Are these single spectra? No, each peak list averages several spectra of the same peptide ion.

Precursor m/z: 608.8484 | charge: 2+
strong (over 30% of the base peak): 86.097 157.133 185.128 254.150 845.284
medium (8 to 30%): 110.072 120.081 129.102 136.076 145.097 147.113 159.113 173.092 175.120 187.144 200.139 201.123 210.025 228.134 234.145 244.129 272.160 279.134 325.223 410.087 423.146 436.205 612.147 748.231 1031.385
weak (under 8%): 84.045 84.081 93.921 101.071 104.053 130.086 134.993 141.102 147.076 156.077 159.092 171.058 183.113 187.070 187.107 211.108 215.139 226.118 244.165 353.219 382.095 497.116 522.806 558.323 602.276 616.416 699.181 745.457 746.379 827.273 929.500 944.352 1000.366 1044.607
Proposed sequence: TAADIEKVTIR
Match probability: 99%
Molecular formula: C52H93N15O18
Calculated mass: 1215.6823 Da
Explained intensity: 17%
Source protein: 2-methylcitrate dehydratase (prpD, P77243)
Protein positions: 313-323
Protein's organism: Escherichia coli
Assignments: 84.05 (E-H2O immonium); 84.08 (K-NH3 immonium); 86.10 (L/I immonium); 145.10 (a2); 173.09 (b2); 175.12 (y1); 226.12 (b3-H2O); 244.13 (b3); 522.81 (y9++); 558.32 (y10++); 616.42 (y5); 745.46 (y6); 929.50 (b9); 1044.61 (y9)

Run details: Derived from Escherichia coli. Fragmentation by HCD.